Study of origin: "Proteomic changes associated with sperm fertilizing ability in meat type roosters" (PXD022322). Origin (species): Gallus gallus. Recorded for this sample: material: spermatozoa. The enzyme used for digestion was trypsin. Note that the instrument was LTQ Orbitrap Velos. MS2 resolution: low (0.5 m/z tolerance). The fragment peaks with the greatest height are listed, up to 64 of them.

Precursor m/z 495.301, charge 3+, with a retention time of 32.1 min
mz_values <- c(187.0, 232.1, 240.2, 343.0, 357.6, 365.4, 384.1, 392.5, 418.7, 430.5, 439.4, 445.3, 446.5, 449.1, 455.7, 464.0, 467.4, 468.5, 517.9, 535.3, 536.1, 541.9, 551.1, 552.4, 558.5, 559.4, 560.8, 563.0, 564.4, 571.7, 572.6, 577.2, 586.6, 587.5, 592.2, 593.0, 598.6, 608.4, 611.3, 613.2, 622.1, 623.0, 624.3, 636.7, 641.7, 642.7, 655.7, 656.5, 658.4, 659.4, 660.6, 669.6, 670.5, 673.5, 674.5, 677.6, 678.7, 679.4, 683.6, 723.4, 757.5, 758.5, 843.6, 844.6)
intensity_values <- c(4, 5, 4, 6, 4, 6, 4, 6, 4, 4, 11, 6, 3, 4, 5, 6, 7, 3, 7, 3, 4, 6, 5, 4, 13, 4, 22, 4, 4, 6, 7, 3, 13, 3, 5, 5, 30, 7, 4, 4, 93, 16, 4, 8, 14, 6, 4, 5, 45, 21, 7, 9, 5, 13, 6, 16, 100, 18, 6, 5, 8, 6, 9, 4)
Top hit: KLAAEKGIDLAQVK
Conf.: almost certain, 99%
Also possible: n/a
PTMs: none
Explained intensity: 39%
Bonds covered: 7 of 13
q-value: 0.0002
Source protein: Acetyltransferase component of pyruvate dehydrogenase complex (DLAT, A0A8V0ZWH3)
Protein's organism: Gallus gallus
Stretches of unproven order: A4-K6, G7-I8, A11-K14
Peaks accounted for:
445.3 y4
558.5 y5
559.4 y5 13C
586.6 y11²⁺
622.1 y12²⁺
669.6 b13²⁺ or y13-H2O²⁺
673.5 y6
674.5 y6 13C
678.7 y13²⁺
843.6 y8
844.6 y8 13C